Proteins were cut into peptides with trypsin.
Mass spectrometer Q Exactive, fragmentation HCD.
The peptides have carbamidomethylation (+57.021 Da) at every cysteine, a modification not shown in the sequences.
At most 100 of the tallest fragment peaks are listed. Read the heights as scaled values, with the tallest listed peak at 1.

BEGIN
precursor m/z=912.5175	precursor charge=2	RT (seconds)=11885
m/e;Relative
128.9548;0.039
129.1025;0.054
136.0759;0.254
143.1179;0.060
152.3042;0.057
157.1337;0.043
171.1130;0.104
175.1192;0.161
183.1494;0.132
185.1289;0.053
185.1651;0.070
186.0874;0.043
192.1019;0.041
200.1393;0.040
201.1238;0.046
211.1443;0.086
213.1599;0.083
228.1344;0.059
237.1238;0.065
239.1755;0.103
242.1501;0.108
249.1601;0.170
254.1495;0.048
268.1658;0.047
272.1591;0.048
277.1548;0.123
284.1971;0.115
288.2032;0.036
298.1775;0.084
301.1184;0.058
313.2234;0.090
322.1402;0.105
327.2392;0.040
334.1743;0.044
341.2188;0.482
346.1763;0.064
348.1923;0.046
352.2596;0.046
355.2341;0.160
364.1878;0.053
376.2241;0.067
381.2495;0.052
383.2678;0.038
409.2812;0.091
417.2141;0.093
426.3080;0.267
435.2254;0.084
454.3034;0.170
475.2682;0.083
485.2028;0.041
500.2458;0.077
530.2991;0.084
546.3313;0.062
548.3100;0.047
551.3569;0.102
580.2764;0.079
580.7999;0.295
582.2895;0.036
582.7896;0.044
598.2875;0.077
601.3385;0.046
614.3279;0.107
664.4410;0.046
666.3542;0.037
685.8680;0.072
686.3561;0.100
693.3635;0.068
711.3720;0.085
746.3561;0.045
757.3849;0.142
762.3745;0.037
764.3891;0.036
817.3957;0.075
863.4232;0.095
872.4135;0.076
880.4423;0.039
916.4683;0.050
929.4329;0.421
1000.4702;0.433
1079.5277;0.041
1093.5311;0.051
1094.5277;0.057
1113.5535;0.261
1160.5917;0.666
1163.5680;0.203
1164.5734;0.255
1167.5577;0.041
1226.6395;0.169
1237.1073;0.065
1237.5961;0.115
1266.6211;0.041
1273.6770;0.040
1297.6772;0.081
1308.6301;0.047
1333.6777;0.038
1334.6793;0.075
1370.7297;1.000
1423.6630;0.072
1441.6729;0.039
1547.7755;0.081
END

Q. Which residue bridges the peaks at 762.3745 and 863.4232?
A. The gap comes to 101.0487. The residue that fits is threonine (T), residue mass 101.0477.

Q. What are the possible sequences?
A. AVLGLPIPSITTADAAASR [firm, 99%]

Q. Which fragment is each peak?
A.
y(1)+ 175.12
y(5)+ 475.27
y(8)+ 762.37
y(9)+ 863.42
y(12)+ 1160.59
y(12)++ 580.80
y(13)+ 1273.68
y(14)+ 1370.73
y(14)++ 685.87
b(2)+ 171.11
b(3)+ 284.20
b(4)+ 341.22
b(5)+ 454.30
b(6)+ 551.36
b(7)+ 664.44
a(2)+ 143.12
a(4)+ 313.22
a(5)+ 426.31
int GLP 268.17
int IPS 298.18
int LGLP 381.25
int VLGL 383.27

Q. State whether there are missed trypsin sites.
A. Count: 0.

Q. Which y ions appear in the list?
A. y1, y5, y8, y9, y12, y13 and y14.

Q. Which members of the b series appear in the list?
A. b2, b3, b4, b5, b6 and b7.

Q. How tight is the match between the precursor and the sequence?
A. Using the theoretical m/z of 912.5149, one obtains an error of +2.8 ppm.